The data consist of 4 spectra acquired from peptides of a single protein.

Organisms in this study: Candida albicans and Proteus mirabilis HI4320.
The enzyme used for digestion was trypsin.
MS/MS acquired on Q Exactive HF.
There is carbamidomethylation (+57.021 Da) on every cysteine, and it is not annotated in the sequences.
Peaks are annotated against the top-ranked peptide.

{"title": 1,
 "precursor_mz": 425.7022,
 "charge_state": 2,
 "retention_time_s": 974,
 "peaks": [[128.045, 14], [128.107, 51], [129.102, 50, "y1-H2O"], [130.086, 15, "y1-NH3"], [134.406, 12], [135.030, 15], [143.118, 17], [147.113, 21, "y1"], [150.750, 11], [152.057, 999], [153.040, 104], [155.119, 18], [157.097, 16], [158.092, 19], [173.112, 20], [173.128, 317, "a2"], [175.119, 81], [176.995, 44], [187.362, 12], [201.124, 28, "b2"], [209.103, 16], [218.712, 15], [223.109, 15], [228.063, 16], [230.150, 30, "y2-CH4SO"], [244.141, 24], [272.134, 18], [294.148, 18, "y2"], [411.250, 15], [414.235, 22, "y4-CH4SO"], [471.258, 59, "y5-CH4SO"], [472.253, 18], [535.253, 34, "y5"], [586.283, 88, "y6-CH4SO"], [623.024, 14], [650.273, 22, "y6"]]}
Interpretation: TVDGPSM[Oxidation]K (0.99)

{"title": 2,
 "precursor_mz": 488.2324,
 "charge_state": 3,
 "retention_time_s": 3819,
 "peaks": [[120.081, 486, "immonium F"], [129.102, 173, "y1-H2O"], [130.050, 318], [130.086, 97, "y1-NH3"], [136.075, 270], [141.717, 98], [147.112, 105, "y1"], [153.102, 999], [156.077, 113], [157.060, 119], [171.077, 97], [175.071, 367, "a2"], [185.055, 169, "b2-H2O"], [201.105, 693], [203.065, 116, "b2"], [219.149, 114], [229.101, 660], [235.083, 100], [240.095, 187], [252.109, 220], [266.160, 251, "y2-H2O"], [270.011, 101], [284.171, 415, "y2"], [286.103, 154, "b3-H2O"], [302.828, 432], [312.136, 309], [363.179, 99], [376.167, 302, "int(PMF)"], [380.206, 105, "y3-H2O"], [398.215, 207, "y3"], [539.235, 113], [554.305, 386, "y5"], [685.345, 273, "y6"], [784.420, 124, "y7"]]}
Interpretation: DSTPMFVMGVNHK (0.99)

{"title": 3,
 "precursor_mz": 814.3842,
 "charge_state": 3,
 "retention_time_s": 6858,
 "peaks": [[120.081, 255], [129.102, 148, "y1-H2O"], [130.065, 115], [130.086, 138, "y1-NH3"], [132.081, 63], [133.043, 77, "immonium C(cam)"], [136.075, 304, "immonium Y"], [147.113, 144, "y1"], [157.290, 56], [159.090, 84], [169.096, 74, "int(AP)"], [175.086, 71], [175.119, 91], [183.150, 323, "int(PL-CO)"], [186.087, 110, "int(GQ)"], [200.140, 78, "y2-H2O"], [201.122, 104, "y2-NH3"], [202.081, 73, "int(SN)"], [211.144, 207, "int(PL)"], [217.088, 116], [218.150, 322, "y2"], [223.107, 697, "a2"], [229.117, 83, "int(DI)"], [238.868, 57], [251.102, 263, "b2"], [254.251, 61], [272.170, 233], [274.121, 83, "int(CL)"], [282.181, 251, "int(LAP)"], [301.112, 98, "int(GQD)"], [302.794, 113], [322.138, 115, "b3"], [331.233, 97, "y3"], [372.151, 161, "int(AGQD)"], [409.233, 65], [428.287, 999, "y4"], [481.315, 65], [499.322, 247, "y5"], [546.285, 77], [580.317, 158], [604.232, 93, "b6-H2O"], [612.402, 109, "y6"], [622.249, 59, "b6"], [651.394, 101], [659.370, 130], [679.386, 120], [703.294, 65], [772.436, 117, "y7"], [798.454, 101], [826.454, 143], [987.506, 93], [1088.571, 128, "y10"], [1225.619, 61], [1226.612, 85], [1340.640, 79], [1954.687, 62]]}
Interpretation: SYAGQDIVSNASCTTNCLAPLAK (0.99)

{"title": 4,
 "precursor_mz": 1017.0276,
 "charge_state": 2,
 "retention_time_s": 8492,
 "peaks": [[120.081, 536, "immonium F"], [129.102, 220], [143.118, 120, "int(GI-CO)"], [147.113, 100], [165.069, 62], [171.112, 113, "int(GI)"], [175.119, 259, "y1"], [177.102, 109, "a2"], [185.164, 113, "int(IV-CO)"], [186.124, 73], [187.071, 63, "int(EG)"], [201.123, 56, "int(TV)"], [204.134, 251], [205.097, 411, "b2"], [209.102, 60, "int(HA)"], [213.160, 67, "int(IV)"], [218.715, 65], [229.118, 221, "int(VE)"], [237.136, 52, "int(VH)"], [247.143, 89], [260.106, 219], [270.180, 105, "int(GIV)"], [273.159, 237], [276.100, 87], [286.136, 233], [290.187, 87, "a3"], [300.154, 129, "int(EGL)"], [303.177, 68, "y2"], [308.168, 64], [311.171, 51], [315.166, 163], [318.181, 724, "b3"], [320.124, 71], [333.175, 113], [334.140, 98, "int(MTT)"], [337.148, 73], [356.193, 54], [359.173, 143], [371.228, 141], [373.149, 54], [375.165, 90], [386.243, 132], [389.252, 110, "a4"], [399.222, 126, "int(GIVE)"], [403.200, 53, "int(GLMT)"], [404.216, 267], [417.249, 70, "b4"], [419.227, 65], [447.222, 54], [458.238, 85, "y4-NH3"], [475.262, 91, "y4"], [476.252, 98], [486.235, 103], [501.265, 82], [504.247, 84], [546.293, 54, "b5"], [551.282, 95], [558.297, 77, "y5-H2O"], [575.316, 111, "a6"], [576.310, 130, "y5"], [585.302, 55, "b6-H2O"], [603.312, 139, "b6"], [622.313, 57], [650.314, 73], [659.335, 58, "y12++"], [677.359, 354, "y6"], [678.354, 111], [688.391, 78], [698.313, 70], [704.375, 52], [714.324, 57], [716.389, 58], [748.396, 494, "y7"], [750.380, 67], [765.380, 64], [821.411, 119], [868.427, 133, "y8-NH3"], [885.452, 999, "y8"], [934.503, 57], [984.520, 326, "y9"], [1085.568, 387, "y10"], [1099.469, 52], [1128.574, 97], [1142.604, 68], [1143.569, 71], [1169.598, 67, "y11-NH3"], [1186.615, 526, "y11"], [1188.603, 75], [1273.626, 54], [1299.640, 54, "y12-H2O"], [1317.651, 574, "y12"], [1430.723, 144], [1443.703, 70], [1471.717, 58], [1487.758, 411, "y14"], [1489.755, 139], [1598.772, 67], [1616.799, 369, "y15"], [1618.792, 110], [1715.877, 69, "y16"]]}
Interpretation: FGIVEGLMTTVHATTATQR (0.99)

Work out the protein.
Glyceraldehyde-3-phosphate dehydrogenase (gapA, B4EXT7, Proteus mirabilis).

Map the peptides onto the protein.
DSTPMFVMGVNHK (125-137), SYAGQDIVSNASCTTNCLAPLAK (138-160), FGIVEGLMTTVHATTATQR (166-184), TVDGPSMK (185-192).

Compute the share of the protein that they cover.
Coverage = 63/331 residues = 19%.